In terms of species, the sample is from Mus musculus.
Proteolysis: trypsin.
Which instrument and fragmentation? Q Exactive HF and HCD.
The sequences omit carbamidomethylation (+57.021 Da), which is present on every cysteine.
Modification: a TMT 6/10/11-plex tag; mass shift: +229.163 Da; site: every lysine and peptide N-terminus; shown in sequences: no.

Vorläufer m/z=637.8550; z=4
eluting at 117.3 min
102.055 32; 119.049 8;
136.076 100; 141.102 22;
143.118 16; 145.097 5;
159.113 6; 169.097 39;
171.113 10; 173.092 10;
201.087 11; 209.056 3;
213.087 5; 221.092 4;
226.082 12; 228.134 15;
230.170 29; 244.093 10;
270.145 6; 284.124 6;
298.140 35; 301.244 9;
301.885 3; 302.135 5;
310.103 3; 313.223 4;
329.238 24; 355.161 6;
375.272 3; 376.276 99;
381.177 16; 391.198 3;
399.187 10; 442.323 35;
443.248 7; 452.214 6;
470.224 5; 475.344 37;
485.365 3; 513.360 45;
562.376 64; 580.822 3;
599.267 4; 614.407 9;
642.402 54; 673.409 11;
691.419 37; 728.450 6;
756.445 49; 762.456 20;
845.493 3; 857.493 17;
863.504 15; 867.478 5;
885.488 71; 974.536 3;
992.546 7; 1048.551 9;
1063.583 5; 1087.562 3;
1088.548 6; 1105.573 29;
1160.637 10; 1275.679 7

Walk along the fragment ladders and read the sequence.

The precursor sits at m/z 637.8550 with charge 4+, so the neutral mass is 2547.391 Da.

Series: y; read from: C-terminus; start: water plus a proton (19.018):
y1 376.276: +357.258 = K(+229.16)
y2 475.344: +99.068 = V
y3 562.376: +87.032 = S
y4 691.419: +129.043 = E
y5 762.456: +71.037 = A
y6 863.504: +101.048 = T
y7 992.546: +129.042 = E
y8 1063.583: +71.037 = A
y9 1160.637: +97.054 = P
Mass difference, last y ion to MH+: 1387.76 = an open gap

The b series is read from the N-terminus and starts from a proton (1.007):
b1 329.238: +328.231 = V with the terminal +229.16
b2 442.323: +113.085 = L/I
b3 513.360: +71.037 = A
b4 642.402: +129.042 = E
b5 756.445: +114.043 = N
b6 885.488: +129.043 = E
b7 1048.551: +163.063 = Y
b8 1105.573: +57.022 = G
b10 1275.679: +170.106 = a gap (could be A + V, or G + L/I, in either order)

b 1275.679 plus y 1160.637 differs from the neutral mass plus two protons by 113.09 = L/I

Together the steps give VLAENEYG{170.106}LPAETAESVK, with each open stretch written as its mass. Each L may be isoleucine.

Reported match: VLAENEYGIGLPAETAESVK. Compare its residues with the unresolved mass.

IG weighs 170.106, for the gap of 170.106.
Peptide mass: 2547.384 Da (calculated).

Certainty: 0.99
Peak assignments:
| m/z | ion |
|---|---|
| 376.276 | y1 +K |
| 475.344 | y2 +V |
| 562.376 | y3 +S |
| 691.419 | y4 +E |
| 762.456 | y5 +A |
| 863.504 | y6 +T |
| 992.546 | y7 +E |
| 1063.583 | y8 +A |
| 1160.637 | y9 +P |
| 580.822 | y9++ |
| 329.238 | b1 +V |
| 442.323 | b2 +L |
| 513.360 | b3 +A |
| 642.402 | b4 +E |
| 756.445 | b5 +N |
| 885.488 | b6 +E |
| 1048.551 | b7 +Y |
| 1105.573 | b8 +G |
| 1275.679 | b10 +IG |
| 673.409 | y4-H2O |
| 845.493 | y6-H2O |
| 974.536 | y7-H2O |
| 867.478 | b6-H2O |
| 1087.562 | b8-H2O |
| 1088.548 | b8-NH3 |
| 301.244 | a1 |
| 485.365 | a3 |
| 614.407 | a4 |
| 728.450 | a5 |
| 857.493 | a6 |
| 141.102 | internal PA-CO |
| 143.118 | internal GI-CO |
| 145.097 | internal TA-CO |
| 169.097 | internal PA |
| 171.113 | internal GI |
| 173.092 | internal TA |
| 201.087 | internal AE |
| 221.092 | internal YG |
| 226.082 | internal EN-H2O |
| 228.134 | internal GIG |
| 244.093 | internal EN |
| 284.124 | internal AET-H2O |
| 298.140 | internal PAE |
| 302.135 | internal AET |
| 391.198 | internal YGIG |
| 399.187 | internal PAET |
| 470.224 | internal PAETA |
| 599.267 | internal PAETAE |
| 102.055 | imm(E) |
| 136.076 | imm(Y) |
| 230.170 | tag ion |